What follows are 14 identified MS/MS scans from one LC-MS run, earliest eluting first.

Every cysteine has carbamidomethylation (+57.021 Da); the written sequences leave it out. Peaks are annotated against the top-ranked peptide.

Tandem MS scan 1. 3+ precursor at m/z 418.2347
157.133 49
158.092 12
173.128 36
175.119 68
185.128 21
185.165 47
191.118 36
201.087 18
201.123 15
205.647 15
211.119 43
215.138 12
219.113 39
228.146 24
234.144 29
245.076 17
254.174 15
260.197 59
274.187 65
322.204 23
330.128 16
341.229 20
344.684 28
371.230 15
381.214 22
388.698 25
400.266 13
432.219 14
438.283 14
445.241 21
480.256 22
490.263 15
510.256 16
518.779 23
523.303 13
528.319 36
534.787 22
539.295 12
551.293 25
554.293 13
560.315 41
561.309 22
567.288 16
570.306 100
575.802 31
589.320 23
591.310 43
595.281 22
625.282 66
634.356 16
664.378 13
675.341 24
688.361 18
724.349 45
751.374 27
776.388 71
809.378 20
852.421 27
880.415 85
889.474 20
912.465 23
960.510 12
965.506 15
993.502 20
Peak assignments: y2 260.197; y5 589.320; y8 912.465; y9++ 534.787; y10++ 570.306; b2 185.128; b3 341.229; b4 438.283; b6 664.378; b9 993.502; y3-H2O 371.230; a2 157.133; a9 965.506; int(EAE) 330.128; int(RPPE) 480.256
Interpretation: LARPPEAEEIK, 99%
Monoisotopic mass: 1251.6823 Da | Mass error: -0.0 ppm | Backbone bonds with an ion: 6 of 10 | Protein match: Uncharacterized protein (SPO1977, Q5LRZ3) | Order not fixed by the main ion series: P5-E6, A7-E9, I10-K11
Looks chimeric with: AAFAITDKQER/3 at m/z 417.22, with y1 175.119; y3 432.219; y4 560.315; y5 675.341; y6 776.388; y7 889.474; y8 960.510

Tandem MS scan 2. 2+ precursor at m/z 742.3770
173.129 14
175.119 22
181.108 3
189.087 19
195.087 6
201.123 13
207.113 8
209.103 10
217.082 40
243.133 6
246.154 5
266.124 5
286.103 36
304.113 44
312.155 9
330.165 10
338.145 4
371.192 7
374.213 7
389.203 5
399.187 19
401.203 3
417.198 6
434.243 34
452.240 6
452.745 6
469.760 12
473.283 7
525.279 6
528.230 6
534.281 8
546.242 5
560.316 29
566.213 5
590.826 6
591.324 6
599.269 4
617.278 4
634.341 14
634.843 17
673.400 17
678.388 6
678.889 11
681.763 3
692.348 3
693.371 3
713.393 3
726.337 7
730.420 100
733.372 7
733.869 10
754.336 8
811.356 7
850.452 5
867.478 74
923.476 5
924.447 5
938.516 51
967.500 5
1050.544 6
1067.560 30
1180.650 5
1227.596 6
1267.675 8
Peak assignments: y1 175.119; y2 246.154; y3 374.213; y4 473.283; y5 560.316; y6 673.400; y7 730.420; y8 867.478; y8++ 434.243; y9 938.516; y9++ 469.760; y10 1067.560; y10++ 534.281; y11 1180.650; y11++ 590.826; y12 1267.675; y12++ 634.341; b2 217.082; b3 304.113; b4 417.198; b5 546.242; b6 617.278; b7 754.336; b8 811.356; b9 924.447; y7-NH3 713.393; y8-NH3 850.452; y10-H2O++ 525.279; b3-H2O 286.103; b4-H2O 399.187; b5-H2O 528.230; b6-H2O 599.269; a2 189.087; a4 389.203; a7 726.337; precursor-H2O++ 733.372; precursor-NH3++ 733.869; int(SL-CO) 173.129; int(AH-CO) 181.108; int(HG) 195.087; int(SL) 201.123; int(AH) 209.103; int(LE) 243.133; int(AHG) 266.124; int(ESL-H2O) 312.155; int(ESL) 330.165; int(EAH) 338.145; int(SLEA) 401.203; y11++ 13C 591.324; y12++ 13C 634.843
Interpretation: SESLEAHGLSVQAR, 99%
Monoisotopic mass: 1482.7427 Da | Mass error: -2.2 ppm | Backbone bonds with an ion: 12 of 13 | Protein match: Histidinol dehydrogenase (hisD, Q5LL27) | Order not fixed by the main ion series: S1-E2

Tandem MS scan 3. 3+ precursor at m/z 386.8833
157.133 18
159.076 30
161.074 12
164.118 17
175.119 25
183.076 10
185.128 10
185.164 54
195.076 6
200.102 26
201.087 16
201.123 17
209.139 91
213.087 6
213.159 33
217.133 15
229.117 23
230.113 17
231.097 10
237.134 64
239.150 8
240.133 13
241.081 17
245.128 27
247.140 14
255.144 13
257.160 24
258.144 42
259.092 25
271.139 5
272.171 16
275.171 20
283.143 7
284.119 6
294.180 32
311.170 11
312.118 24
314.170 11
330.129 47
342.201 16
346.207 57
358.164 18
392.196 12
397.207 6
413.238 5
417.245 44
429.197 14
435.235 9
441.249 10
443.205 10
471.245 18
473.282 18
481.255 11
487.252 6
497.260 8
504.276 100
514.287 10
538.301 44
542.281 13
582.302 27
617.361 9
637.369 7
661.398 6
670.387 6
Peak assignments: y2 275.171; y3 346.207; y4 417.245; y5 504.276; y6 617.361; b2 213.159; b3 342.201; b4 471.245; b5 542.281; y2-H2O 257.160; y2-NH3 258.144; y5-NH3 487.252; y7-H2O 670.387; a2 185.164; a5 514.287; int(SAA) 230.113; int(AAQ) 271.139; int(EEA-H2O) 312.118; int(EAL) 314.170; int(EEA) 330.129; int(VEEA) 429.197
Interpretation: LVEEALSAAQK, 99%
Monoisotopic mass: 1157.6292 Da | Mass error: -1.0 ppm | Backbone bonds with an ion: 8 of 10 | Protein match: enoyl-CoA hydratase (SPO0147, Q5LWT8) | Order not fixed by the main ion series: L1-V2, Q10-K11

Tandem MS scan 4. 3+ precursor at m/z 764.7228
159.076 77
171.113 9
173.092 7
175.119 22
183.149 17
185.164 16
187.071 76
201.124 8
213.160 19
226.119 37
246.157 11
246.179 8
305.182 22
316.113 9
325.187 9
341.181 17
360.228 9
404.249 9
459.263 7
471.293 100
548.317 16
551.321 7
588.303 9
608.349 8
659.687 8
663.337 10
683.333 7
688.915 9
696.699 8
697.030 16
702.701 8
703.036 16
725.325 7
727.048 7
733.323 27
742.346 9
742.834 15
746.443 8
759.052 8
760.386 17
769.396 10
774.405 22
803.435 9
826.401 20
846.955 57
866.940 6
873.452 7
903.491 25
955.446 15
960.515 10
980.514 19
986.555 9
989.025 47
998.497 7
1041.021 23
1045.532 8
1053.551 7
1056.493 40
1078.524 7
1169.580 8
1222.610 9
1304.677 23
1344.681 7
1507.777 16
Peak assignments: y2 246.179; y4 471.293; y5 608.349; y14++ 803.435; y15++ 846.955; y16++ 903.491; y17++ 960.515; y18++ 989.025; y18+++ 659.687; y19++ 1053.551; y19+++ 702.701; b2 187.071; b3 316.113; y18-NH3++ 980.514; a2 159.076; precursor-NH3+++ 759.052; int(LS) 201.124; int(PQ) 226.119; int(PQV) 325.187; y19+++ 13C 703.036
Interpretation: DAEGNLSDDKLREVAAHPQVK, 90%
Monoisotopic mass: 2291.1506 Da | Mass error: -1.8 ppm | Backbone bonds with an ion: 9 of 20 | Protein match: Glutamate synthase family protein (SPO3272, Q5LND9) | Order not fixed by the main ion series: D1-A2, D8-A16, P18-Q19, V20-K21
Looks chimeric with: GLTSLTEYDSGKTR/2 at m/z 764.39, with b2 171.113; y1 175.119; y5 548.317; y6 663.337; y7 826.401; y8 955.446; y9 1056.493; y10 1169.580

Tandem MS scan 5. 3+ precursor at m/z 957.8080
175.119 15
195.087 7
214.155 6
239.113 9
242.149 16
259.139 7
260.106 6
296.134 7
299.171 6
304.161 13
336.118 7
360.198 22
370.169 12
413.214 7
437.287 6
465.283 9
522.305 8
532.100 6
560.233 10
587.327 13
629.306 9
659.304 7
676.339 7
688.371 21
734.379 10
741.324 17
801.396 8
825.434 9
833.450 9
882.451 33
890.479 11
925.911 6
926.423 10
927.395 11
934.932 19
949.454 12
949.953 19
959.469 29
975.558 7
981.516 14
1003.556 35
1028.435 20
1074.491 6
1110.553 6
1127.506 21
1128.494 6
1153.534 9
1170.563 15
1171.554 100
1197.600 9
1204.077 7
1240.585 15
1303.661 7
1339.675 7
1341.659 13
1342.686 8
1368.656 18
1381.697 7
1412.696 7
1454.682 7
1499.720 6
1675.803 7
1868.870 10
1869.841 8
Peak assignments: y1 175.119; y4 360.198; y6 587.327; y7 688.371; y8 825.434; y8++ 413.214; y9 882.451; y10 981.516; y11 1110.553; y12 1197.600; y14 1368.656; y15 1499.720; y19 1868.870; y19++ 934.932; y25++ 1204.077; b4 465.283; b5 522.305; b7 734.379; b8 833.450; b9 890.479; b10 1003.556; y19-NH3++ 926.423; a4 437.287; a10 975.558; int(THG) 296.134; int(IGAG) 299.171; int(PSGQ) 370.169
Interpretation: LITHGPDVGLPSGQMGNSEVGHTNIGAGR, 99%
Monoisotopic mass: 2870.4093 Da | Mass error: -2.5 ppm | Backbone bonds with an ion: 17 of 28 | Protein match: 2,3-bisphosphoglycerate-independent phosphoglycerate mutase (gpmI, Q5LLW1) | Order not fixed by the main ion series: L1-H4, P6-D7, P11-Q14, G16-N17, N24-I25, G26-G28
Looks chimeric with: VAAMQAGIPNGTPAMNVNR/2 at m/z 956.48, with b3 242.149; b7 629.306; y9 959.469; y11 1170.563

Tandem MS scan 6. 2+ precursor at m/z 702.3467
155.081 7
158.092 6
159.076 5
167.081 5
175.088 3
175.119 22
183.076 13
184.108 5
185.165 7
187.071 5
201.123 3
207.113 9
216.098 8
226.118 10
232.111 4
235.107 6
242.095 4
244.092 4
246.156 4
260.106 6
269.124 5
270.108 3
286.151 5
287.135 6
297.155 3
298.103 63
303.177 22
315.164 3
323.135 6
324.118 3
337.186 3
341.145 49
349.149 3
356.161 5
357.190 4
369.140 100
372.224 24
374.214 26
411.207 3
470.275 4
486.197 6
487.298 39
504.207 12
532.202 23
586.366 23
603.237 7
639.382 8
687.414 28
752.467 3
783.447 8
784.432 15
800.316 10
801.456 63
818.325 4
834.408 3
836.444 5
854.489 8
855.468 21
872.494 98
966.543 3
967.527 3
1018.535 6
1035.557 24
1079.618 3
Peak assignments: y1 175.119; y2 246.156; y3 303.177; y4 374.214; y5 487.298; y6 586.366; y7 687.414; y8 801.456; y9 872.494; y10 1035.557; b2 183.076; b3 298.103; b4 369.140; b5 532.202; b6 603.237; b8 818.325; y1-NH3 158.092; y3-NH3 286.151; y4-NH3 357.190; y5-NH3 470.275; y8-H2O 783.447; y8-NH3 784.432; y9-H2O 854.489; y9-NH3 855.468; y10-NH3 1018.535; b8-H2O 800.316; a2 155.081; a3 270.108; a4 341.145; a5 504.207; int(AD-CO) 159.076; int(AD) 187.071; int(TV) 201.123; int(AY-CO) 207.113; int(NT) 216.098; int(AY) 235.107; int(ANT-H2O) 269.124; int(ANT) 287.135; int(NTV-H2O) 297.155; int(NTV) 315.164; int(YAN) 349.149
Interpretation: (-17.03)-QADAYANTVLAGAR, 99%
Monoisotopic mass: 1402.6841 Da | Mass error: -3.7 ppm | Backbone bonds with an ion: 12 of 13 | Protein match: Protein HflK (SPO1329, Q5LTT3) | Order not fixed by the main ion series: Q1-A2

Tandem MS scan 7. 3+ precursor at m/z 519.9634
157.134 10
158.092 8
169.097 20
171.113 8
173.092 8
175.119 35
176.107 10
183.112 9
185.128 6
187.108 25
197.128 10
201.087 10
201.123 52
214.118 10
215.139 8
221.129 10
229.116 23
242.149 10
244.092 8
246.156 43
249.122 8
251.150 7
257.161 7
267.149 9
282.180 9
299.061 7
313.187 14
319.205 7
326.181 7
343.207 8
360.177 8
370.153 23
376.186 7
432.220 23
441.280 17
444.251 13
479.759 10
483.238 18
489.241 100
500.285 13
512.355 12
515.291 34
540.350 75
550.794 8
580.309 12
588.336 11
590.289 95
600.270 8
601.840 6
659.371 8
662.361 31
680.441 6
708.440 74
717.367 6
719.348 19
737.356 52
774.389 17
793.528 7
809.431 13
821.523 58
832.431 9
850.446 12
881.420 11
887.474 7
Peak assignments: y1 175.119; y2 246.156; y4 432.220; y5 489.241; y6 590.289; y7 737.356; y8 850.446; b3 257.161; b5 441.280; b6 540.350; b7++ 319.205; b8 708.440; b9 821.523; y1-NH3 158.092; y7-H2O 719.348; y7-H2O++ 360.177; y8-H2O 832.431; y11-NH3++ 550.794; b2-NH3 169.097; a6 512.355; a8 680.441; a9 793.528; int(AL-CO) 157.134; int(AV) 171.113; int(EA-CO) 173.092; int(AL) 185.128; int(VP) 197.128; int(EA) 201.087; int(FT-CO) 221.129; int(GAL) 242.149; int(GGE) 244.092; int(FT) 249.122; int(PAL) 282.180; int(GALA) 313.187
Interpretation: KGALAVPALFTGGEAR, 99%
Monoisotopic mass: 1556.8675 Da | Mass error: +0.6 ppm | Backbone bonds with an ion: 11 of 15 | Protein match: Peptidase, M16 family (SPO3070, Q5LNY3) | Order not fixed by the main ion series: K1-A3, L4-A5, G13-E14

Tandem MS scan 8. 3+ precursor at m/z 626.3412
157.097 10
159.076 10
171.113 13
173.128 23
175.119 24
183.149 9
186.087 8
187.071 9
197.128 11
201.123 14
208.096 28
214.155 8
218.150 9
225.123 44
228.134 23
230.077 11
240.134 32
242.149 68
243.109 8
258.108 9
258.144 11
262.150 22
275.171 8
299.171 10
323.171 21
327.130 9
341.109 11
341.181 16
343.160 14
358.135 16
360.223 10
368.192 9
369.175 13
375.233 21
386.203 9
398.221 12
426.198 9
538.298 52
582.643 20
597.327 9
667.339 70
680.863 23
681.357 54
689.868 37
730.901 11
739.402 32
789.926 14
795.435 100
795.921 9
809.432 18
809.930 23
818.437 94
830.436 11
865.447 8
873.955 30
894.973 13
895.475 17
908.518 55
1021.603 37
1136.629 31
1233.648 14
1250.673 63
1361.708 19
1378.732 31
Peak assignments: y1 175.119; y2 262.150; y3 375.233; y4 538.298; y5 667.339; y6 795.435; y6++ 398.221; y7 908.518; y8 1021.603; y9 1136.629; y10 1250.673; y11 1378.732; y11++ 689.868; y12++ 739.402; y13++ 789.926; y14++ 818.437; b2 242.149; b3 299.171; y10-NH3 1233.648; y11-NH3 1361.708; y11-H2O++ 680.863; y11-NH3++ 681.357; y14-H2O++ 809.432; y14-NH3++ 809.930; y15-NH3++ 873.955; b2-NH3 225.123; b11-NH3++ 597.327; a2 214.155; int(GT) 159.076; int(TV-CO) 173.128; int(QG) 186.087; int(TV) 201.123; int(VQ) 228.134; int(ND) 230.077; int(KE-H2O) 240.134; int(QN) 243.109; int(KE) 258.144; int(NDL) 343.160; int(QND) 358.135; int(QGTV) 386.203
Interpretation: LQGTVQNDLIKEYLSR, 99%
Monoisotopic mass: 1876.0054 Da | Mass error: -1.9 ppm | Backbone bonds with an ion: 14 of 15 | Protein match: Methylmalonyl-CoA mutase (SPO0368, Q5LXF8) | Order not fixed by the main ion series: L1-Q2

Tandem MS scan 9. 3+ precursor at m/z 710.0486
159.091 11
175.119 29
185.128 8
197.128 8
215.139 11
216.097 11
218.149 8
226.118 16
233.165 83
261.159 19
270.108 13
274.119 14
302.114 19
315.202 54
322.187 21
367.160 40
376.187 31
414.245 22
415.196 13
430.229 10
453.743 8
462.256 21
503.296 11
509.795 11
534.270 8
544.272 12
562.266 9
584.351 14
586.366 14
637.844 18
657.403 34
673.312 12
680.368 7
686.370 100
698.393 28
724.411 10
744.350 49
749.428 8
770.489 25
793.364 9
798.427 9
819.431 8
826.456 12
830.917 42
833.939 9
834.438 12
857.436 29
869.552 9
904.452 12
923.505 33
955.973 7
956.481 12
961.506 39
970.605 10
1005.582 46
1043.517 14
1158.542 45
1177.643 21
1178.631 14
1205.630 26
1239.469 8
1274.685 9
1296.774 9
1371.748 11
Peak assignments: y1 175.119; y4 414.245; y6 584.351; y7 698.393; y8 826.456; y9 923.505; y9++ 462.256; b7 749.428; b9 961.506; b11 1205.630; y9-NH3++ 453.743
Interpretation: (-17.03)-QGLPLTRPDPFPQNGLPAAR, 90%
Monoisotopic mass: 2127.1225 Da | Mass error: +0.7 ppm | Backbone bonds with an ion: 8 of 19 | Protein match: 2-hydroxychromene-2-carboxylate isomerase (SPO0385, Q5LXG7) | Order not fixed by the main ion series: Q1-R7, P8-D9, P10-F11, G15-L16, P17-A19

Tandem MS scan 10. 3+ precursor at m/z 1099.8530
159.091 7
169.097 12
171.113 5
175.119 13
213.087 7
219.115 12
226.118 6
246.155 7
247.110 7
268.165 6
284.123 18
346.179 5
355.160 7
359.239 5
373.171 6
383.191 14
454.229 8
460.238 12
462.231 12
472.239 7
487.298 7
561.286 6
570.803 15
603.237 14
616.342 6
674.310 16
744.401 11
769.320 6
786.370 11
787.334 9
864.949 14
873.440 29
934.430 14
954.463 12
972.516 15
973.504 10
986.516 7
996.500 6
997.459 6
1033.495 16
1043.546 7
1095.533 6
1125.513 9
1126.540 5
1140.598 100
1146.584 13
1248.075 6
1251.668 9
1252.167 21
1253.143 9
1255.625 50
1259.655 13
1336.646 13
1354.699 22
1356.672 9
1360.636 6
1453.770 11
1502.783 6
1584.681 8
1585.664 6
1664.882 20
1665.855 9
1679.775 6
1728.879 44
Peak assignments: y1 175.119; y2 246.155; y3 359.239; y4 487.298; y5 616.342; y6 744.401; y7 873.440; y8 972.516; y9 1043.546; y10 1140.598; y10++ 570.803; y11 1255.625; y12 1354.699; y13 1453.770; b5 603.237; b7 787.334; b9 997.459; b10 1125.513; b15 1584.681; b7-H2O 769.320; int(PA) 169.097; int(GI) 171.113; int(DP) 213.087; int(M(+15.99)V-CO) 219.115; int(M(+15.99)V) 247.110; int(PAV) 268.165; int(GEP) 284.123; int(M(+15.99)VV) 346.179; int(VDPA) 383.191; int(LQTE) 472.239; immonium W 159.091
Interpretation: WTEGEPSPLQTEDGGIM(+15.99)VVDPAVEQEQIAR, 99%
Monoisotopic mass: 3296.5507 Da | Mass error: -4.1 ppm | Backbone bonds with an ion: 18 of 29 | Protein match: Methylmalonyl-CoA mutase (SPO0368, Q5LXF8) | Order not fixed by the main ion series: W1-E5, P6-S7, P8-L9, T11-G15, I16-M17

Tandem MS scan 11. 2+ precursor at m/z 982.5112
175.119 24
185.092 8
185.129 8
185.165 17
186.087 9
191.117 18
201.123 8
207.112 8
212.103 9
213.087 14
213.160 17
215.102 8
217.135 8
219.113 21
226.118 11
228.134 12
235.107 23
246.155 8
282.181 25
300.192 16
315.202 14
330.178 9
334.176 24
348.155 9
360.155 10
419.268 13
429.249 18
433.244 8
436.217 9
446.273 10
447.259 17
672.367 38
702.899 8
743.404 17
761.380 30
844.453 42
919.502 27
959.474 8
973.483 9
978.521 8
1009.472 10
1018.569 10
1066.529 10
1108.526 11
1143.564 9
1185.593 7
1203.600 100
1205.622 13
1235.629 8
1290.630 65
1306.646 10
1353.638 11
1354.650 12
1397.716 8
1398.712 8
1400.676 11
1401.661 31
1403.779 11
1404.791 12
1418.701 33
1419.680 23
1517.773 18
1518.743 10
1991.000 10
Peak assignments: y1 175.119; y4 446.273; y6 672.367; y7 743.404; y8 844.453; y9 959.474; y11 1203.600; y12 1290.630; y13 1418.701; b2 213.160; b3 300.192; b4 447.259; b14 1518.743; y11-H2O 1185.593; y13-H2O 1400.676; y13-NH3 1401.661; b3-H2O 282.181; b4-H2O 429.249; a2 185.165; a4 419.268; int(SP) 185.092; int(LS) 201.123; int(SF-CO) 207.112; int(VQ) 228.134; int(SF) 235.107; int(SFV) 334.176; int(PFD) 360.155
Interpretation: VLSFVQSPFDTAPETAVR, 99%
Monoisotopic mass: 1963.0051 Da | Mass error: +1.4 ppm | Backbone bonds with an ion: 12 of 17 | Protein match: Guanine deaminase (SPO2956, Q5LP92) | Order not fixed by the main ion series: V1-L2, P8-F9, P13-E14, T15-V17

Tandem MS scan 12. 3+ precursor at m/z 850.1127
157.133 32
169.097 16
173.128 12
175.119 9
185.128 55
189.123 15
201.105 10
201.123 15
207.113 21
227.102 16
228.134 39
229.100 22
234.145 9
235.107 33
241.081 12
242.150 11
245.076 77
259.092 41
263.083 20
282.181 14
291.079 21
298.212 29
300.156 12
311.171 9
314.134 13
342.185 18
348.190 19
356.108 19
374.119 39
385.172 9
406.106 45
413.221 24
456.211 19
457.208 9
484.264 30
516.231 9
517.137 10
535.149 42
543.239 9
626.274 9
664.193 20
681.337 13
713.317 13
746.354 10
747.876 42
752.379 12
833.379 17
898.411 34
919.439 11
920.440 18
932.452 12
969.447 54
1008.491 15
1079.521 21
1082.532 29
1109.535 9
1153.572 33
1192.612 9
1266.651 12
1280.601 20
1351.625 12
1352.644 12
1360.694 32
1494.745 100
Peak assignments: y1 175.119; y4 484.264; y8 898.411; y9 969.447; y10 1082.532; y11 1153.572; y12 1266.651; y14 1494.745; y14++ 747.876; b2 185.128; b3 298.212; a2 157.133; int(LAG) 242.150; int(LAD) 300.156; int(IPM) 342.185; int(PMIA) 413.221
Interpretation: ALLADESLAGIPMIAIAGQNDHTAR, 90%
Monoisotopic mass: 2547.3115 Da | Mass error: +1.9 ppm | Backbone bonds with an ion: 10 of 24 | Protein match: diguanylate cyclase (SPO2753, Q5LPU6) | Order not fixed by the main ion series: A1-L2, A4-I11, P12-M13, G18-D21, H22-A24
Looks chimeric with: LNIPAIFVSGGPMEAGK/2 at m/z 850.96, with b2 228.134; y8 746.354; y9 833.379; y10 932.452; y11 1079.521; y14 1360.694

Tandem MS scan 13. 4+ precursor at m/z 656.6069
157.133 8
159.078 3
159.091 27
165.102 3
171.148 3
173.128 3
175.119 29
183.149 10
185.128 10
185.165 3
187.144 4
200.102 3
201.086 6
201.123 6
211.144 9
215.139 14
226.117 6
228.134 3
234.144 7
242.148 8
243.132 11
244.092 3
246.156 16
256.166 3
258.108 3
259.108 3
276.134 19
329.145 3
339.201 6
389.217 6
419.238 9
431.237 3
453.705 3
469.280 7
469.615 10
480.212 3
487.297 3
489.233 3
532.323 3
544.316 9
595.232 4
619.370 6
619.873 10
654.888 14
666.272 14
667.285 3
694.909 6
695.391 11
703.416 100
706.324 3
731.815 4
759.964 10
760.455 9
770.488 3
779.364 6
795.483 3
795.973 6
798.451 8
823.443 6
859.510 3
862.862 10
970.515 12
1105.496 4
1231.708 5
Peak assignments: y1 175.119; y8 798.451; y12++ 619.370; y13++ 654.888; y14++ 703.416; y14+++ 469.280; y15++ 759.964; y16++ 795.483; y17++ 859.510; b2 276.134; b3 389.217; b6 706.324; b10 1105.496; y14-NH3++ 694.909; b2-NH3 259.108; int(LP-CO) 183.149; int(QA) 200.102; int(EA) 201.086; int(LP) 211.144; int(PAG) 226.117; int(QI) 242.148; int(EQ) 258.108; int(AEQ) 329.145; int(LPAG) 339.201; y14+++ 13C 469.615
Interpretation: FQIMGEAEQALPAGLLRPGAGLIDR, 90%
Monoisotopic mass: 2622.3952 Da | Mass error: +1.3 ppm | Backbone bonds with an ion: 11 of 24 | Protein match: SH3b domain-containing protein (SPO0041, Q5LWJ8) | Order not fixed by the main ion series: F1-Q2, M4-E6, A7-E8, G14-R17, P18-D24
Looks chimeric with: ALAQPIYDEWLADMDSK/3 at m/z 655.98, with b2 185.128; y2 234.144; b3 256.166; y4 480.212; y6 666.272; y7 779.364

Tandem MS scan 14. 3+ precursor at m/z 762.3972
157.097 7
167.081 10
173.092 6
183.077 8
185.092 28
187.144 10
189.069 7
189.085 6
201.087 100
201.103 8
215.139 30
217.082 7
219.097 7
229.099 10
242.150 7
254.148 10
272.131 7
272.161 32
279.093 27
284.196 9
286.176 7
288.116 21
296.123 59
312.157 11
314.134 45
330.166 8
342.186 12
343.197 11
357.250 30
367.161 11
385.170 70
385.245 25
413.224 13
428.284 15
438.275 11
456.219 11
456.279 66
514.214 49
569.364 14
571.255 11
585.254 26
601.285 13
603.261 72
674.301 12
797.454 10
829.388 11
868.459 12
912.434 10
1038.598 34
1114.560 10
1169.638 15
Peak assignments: y2 219.097; y6 603.261; y7 674.301; b2 215.139; b3 272.161; b4 385.245; b6 569.364; b8 797.454; b11 1038.598; b12 1169.638; y2-H2O 201.087; y6-H2O 585.254; b3-H2O 254.148; a2 187.144; a4 357.250; int(LAG) 242.150; int(GLL) 284.196; int(TLA) 286.176; int(SEA) 288.116; int(PSE-H2O) 296.123; int(IDT-H2O) 312.157; int(PSE) 314.134; int(IDT) 330.166; int(PML) 342.186; int(APSE) 385.170; int(PSEAE) 514.214; int(PMLAGM) 601.285
Interpretation: ITGLLAPMLAGMIDTLAPSEAEA, 90%
Monoisotopic mass: 2284.1695 Da | Mass error: +0.1 ppm | Backbone bonds with an ion: 10 of 22 | Protein match: N-formylglutamate amidohydrolase family protein (SPO2603, Q5LQ92) | Order not fixed by the main ion series: I1-T2, L5-A6, P7-M8, L9-G11, I13-L16, P18-A21, E22-A23

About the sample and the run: Species listed for the study: Alteromonas macleodii and Ruegeria pomeroyi DSS-3. The sample: strain: DSS-3; material: cells; medium: acetate. Cleavage enzyme: trypsin. The data come from Orbitrap Fusion.